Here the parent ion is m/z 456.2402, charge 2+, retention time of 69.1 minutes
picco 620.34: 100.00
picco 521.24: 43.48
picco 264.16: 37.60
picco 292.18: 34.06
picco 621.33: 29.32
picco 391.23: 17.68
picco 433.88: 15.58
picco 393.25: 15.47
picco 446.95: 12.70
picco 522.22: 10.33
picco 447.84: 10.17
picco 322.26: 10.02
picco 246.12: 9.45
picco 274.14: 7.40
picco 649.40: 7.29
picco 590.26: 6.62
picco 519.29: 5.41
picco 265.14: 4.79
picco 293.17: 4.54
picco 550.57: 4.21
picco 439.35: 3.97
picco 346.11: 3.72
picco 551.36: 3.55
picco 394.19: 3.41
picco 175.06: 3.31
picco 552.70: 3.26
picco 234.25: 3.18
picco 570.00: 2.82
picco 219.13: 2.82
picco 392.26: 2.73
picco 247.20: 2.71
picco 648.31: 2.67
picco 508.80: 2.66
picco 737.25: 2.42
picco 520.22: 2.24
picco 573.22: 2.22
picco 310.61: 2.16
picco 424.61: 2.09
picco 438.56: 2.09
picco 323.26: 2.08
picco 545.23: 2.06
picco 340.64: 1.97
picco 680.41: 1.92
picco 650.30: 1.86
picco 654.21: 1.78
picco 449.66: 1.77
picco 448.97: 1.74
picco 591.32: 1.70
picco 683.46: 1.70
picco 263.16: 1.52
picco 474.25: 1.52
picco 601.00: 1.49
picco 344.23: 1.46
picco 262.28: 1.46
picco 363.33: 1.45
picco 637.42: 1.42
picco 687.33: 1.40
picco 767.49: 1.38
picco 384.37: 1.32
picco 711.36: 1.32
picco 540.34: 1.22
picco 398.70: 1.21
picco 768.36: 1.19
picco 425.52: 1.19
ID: (cam)-SFVQAFR - fairly confident, 85%
PTMs: carbamidomethylation on the N-terminus | Elemental formula: C42H62N12O11 | Calculated mass: 910.4661 Da | Error: -0.3 ppm | Backbone bonds with an ion: 5 of 6 | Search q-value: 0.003 | Order not fixed by the main ion series: S1-F2
Peak assignments: 175.06 y1; 322.26 y2; 393.25 y3; 521.24 y4; 620.34 y5; 292.18 b2; 391.23 b3; 519.29 b4; 590.26 b5; 737.25 b6; 274.14 b2-H2O; 573.22 b5-NH3; 264.16 a2; 392.26 b3 13C; 394.19 y3 13C; 520.22 b4 13C; 522.22 y4 13C; 591.32 b5 13C; 621.33 y5 13C

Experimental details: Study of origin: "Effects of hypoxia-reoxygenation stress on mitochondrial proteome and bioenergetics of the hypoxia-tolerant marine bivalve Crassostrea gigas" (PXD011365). Species of origin: Magallana gigas. Experimental condition: material: gill mitochondria; extract: phosphoprotein-enriched mitochondrial proteins. The peptides result from digestion with trypsin. Fragment ions were generated by CID. Low-resolution MS/MS; allow 0.5 m/z on fragment masses.